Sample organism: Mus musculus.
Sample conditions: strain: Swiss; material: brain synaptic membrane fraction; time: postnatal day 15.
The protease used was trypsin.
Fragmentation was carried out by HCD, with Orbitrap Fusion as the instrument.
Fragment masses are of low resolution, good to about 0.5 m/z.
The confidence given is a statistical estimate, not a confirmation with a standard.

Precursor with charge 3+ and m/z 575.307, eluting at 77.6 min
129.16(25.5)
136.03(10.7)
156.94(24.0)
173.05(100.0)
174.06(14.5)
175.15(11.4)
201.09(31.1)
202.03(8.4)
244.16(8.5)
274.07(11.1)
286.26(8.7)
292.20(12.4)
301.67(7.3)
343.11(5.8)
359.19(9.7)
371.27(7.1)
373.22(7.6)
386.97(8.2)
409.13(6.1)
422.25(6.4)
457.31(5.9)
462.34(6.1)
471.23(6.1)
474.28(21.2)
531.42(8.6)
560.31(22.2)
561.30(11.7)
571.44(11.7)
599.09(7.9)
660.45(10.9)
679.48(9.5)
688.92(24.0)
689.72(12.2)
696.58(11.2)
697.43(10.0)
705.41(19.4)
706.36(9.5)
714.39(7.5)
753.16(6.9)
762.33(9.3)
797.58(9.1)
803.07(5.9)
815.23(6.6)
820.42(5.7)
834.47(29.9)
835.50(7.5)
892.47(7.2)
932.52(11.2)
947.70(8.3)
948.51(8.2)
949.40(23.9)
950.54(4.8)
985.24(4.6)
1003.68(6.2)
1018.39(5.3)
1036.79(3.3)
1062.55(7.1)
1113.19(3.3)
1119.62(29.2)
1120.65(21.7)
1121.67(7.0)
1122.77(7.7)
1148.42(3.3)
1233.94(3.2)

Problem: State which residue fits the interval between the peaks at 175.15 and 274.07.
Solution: The two peaks differ by 98.92; this matches valine (V), residue mass 99.07.

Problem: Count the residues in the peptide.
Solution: Length: 16 residues.

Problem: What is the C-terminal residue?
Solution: Arginine, symbol R.

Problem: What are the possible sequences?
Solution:
- SLFGSIGDIESCKLVR	99%

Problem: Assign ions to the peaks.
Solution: 175.15 (y(1)); 274.07 (y(2)); 705.41 (y(6)); 834.47 (y(7)); 1062.55 (y(9)); 1119.62 (y(10)); 560.31 (y(10)^2); 688.92 (y(13)^2); 762.33 (y(14)^2); 201.09 (b(2)); 173.05 (a(2)); 474.28 (y(8)^2 or b(5)-H2O); 660.45 (y(12)^2 or b(13)-H2O^2); 706.36 (y(6)+i); 835.50 (y(7)+i); 1120.65 (y(10)+i)

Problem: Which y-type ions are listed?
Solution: y1, y2, y6, y7, y9, y10, y13 and y14.